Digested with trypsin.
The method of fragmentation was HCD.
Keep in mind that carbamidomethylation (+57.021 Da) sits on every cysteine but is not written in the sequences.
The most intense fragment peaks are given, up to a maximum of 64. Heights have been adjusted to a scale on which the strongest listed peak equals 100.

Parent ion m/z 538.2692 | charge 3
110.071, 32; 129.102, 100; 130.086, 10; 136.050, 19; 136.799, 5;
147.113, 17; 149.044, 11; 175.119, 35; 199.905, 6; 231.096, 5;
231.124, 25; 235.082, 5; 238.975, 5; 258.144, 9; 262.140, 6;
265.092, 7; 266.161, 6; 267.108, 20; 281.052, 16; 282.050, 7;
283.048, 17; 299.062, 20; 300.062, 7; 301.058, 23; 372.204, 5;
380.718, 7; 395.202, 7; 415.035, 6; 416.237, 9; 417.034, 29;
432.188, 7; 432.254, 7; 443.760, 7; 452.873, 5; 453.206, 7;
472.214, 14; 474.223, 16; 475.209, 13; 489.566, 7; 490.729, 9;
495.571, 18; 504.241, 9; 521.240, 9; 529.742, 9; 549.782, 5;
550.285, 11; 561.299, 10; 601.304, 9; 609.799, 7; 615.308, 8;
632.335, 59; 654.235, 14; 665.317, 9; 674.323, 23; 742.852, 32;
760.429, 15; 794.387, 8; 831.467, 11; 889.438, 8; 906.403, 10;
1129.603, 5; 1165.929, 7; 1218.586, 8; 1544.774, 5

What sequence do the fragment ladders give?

Neutral precursor mass: 1611.786 Da, from m/z 538.2692 at charge 3+.

Reading the y ions from the C-terminus, with water plus a proton (19.018) as the start:
y1 147.113: +128.095 = K
y3 432.254: +285.141 = a gap, perhaps E + R, or V + W
y4 561.299: +129.045 = E
y5 632.335: +71.036 = A
y6 760.429: +128.094 = K
y7 831.467: +71.038 = A
y(n) 1218.586: +387.119 = a gap, not read here
Subtracting the last y ion from MH+: 394.21 = a gap, not read here

The b series is read from the N-terminus and starts from a proton (1.007):
b2 266.161: +265.154 = a gap, perhaps H + K
b3 395.202: +129.041 = E

These steps get as far as {265.154}E{387.119}AKAE{285.141}K, leaving the gaps open.

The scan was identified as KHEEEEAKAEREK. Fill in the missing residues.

265.154 = KH (calculated 265.154)
387.119 = EEE (calculated 387.128)
285.141 = RE (calculated 285.144)
Whole peptide: calculated 1611.785 Da, measured 1611.786.

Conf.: secure
Peak assignments: 110.071 (H immonium) | 129.102 (y1-H2O) | 130.086 (y1-NH3) | 147.113 (y1) | 258.144 (y2-H2O) | 266.161 (b2) | 372.204 (y6-NH3(2+)) | 380.718 (y6(2+)) | 395.202 (b3) | 416.237 (y7(2+)) | 432.254 (y3) | 495.571 (y12(3+)) | 561.299 (y4) | 609.799 (y10(2+)) | 615.308 (y5-NH3) | 632.335 (y5) | 665.317 (y11-H2O(2+)) | 674.323 (y11(2+)) | 742.852 (y12(2+)) | 760.429 (y6) | 831.467 (y7) | 1218.586 (y10)